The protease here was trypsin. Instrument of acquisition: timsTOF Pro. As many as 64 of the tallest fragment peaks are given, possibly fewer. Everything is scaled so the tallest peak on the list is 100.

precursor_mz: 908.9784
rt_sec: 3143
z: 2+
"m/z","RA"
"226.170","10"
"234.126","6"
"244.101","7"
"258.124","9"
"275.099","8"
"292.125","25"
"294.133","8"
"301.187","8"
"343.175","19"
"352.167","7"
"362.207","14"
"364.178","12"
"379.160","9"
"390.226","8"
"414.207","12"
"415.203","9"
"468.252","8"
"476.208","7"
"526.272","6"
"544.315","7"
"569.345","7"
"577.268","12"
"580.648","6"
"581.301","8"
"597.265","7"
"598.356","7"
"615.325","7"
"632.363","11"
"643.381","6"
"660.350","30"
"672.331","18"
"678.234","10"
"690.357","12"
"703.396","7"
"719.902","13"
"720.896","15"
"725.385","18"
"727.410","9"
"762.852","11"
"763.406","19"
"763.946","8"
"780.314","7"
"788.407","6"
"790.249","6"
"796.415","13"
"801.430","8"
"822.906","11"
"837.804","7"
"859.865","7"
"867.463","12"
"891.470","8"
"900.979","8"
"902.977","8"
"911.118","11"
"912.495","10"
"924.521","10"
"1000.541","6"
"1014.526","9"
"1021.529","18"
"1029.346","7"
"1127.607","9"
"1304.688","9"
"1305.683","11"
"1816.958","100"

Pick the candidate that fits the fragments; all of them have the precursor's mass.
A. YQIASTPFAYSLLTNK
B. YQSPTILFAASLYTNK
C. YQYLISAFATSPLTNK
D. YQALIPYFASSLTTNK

It's B: YQSPTILFAASLYTNK. The b and y ion matches total 3 for A, 14 for B, 3 for C and 3 for D.

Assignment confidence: near certain, 99%
Fragment ions:
362.207 → y3+ +TNK
725.385 → y6+ +SLY
796.415 → y7+ +A
867.463 → y8+ +A
1014.526 → y9+ +F
1127.607 → y10+ +L
719.902 → y13++ +PTI
763.406 → y14++ +S
292.125 → b2+ +YQ
379.160 → b3+ +S
476.208 → b4+ +P
577.268 → b5+ +T
690.357 → b6+ +I
1021.529 → b9+ +LFA
275.099 → b2-NH3+
672.331 → b6-H2O+
1816.958 → parent+
643.381 → PTILFA internal